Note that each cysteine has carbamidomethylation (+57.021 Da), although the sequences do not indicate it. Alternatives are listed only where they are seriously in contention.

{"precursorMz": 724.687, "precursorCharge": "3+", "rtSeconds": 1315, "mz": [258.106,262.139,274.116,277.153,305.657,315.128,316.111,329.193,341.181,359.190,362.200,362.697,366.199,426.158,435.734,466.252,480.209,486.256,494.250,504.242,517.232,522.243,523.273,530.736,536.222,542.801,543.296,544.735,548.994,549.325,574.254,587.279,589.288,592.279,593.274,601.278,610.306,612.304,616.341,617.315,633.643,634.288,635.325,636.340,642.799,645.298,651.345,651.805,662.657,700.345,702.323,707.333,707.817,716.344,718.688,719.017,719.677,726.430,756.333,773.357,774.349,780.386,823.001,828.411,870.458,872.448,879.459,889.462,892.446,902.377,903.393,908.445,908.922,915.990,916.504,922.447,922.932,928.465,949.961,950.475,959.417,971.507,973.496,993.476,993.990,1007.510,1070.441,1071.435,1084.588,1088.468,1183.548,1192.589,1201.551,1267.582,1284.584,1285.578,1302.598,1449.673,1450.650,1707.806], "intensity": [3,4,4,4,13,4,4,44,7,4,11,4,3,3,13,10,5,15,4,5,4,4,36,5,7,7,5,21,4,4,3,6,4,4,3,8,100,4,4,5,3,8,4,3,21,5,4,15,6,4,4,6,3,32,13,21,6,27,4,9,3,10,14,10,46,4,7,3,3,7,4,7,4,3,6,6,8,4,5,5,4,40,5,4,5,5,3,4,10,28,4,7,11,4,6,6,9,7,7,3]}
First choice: WSDKGAQEGELTFISGHPGR 99%
Mods: none
Chemical formula: C95H142N28O31
Bonds covered: 16 of 19
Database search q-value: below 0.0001
Protein's organism: Myxococcus xanthus
Order taken from the database: E8-G9, P18-R20
Explained peaks:
262.139 → y5^2+
274.116 → b2
305.657 → y6^2+
315.128 → internal QEG
316.111 → internal EGE
329.193 → y3
362.200 → y7^2+
435.734 → y8^2+
466.252 → y4
480.209 → b9^2+
486.256 → y9^2+
517.232 → b4
523.273 → y5
536.222 → b10-NH3^2+
542.801 → y10^2+
544.735 → b10^2+
574.254 → b5
592.279 → b11-H2O^2+
593.274 → y6-NH3
601.278 → b11^2+
610.306 → y6
642.799 → b12-H2O^2+
645.298 → b6
651.805 → b12^2+
662.657 → y19^3+
700.345 → y13^2+
716.344 → b13-H2O^2+
718.688 → precursor-H2O^3+
719.017 → precursor-NH3^3+
756.333 → b7-NH3
773.357 → b7
828.411 → y16^2+
870.458 → y8
892.446 → y17^2+
922.447 → b17^2+
949.961 → y18^2+
959.417 → b9
971.507 → y9
993.476 → y19^2+
1070.441 → b10-H2O
1071.435 → b10-NH3
1084.588 → y10
1088.468 → b10
1183.548 → b11-H2O
1201.551 → b11
1284.584 → b12-H2O
1285.578 → b12-NH3
1302.598 → b12
1449.673 → b13

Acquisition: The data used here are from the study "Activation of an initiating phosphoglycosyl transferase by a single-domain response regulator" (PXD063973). Source species: Myxococcus xanthus DK 1622. The proteins had been digested by trypsin. Acquisition: HCD on Orbitrap Exploris 480.